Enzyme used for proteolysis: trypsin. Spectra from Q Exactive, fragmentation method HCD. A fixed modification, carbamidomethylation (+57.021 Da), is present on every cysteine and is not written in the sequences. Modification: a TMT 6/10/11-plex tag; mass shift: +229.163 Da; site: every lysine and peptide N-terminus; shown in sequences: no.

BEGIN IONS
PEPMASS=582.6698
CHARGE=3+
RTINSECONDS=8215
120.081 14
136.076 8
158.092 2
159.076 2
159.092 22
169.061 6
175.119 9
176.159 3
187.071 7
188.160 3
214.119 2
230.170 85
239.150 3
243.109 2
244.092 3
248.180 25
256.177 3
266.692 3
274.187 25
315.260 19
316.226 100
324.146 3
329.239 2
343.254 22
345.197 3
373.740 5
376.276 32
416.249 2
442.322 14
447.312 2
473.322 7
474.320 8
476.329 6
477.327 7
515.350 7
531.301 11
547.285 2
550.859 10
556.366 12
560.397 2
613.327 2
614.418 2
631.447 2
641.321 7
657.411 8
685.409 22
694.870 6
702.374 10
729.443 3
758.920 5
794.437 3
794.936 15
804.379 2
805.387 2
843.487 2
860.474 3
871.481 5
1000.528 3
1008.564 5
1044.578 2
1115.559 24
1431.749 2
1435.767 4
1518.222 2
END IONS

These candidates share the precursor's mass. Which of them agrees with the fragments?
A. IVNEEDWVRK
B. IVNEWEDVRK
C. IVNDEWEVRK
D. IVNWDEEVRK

Answer: B

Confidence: 99%
Fragment matches: 376.28 y1, 266.69 y2^2, 631.45 y3, 316.23 y3^2, 373.74 y4^2, 531.30 y6^2, 702.37 y9^2, 343.25 b1, 442.32 b2, 556.37 b3, 685.41 b4, 871.48 b5, 1000.53 b6, 1115.56 b7, 515.35 y2-17, 614.42 y3-17, 729.44 y4-17, 315.26 a1, 657.41 a4, 843.49 a5, 214.12 int VN, 244.09 int NE, 256.18 int VR, 159.09 imm W, 230.17 tag ion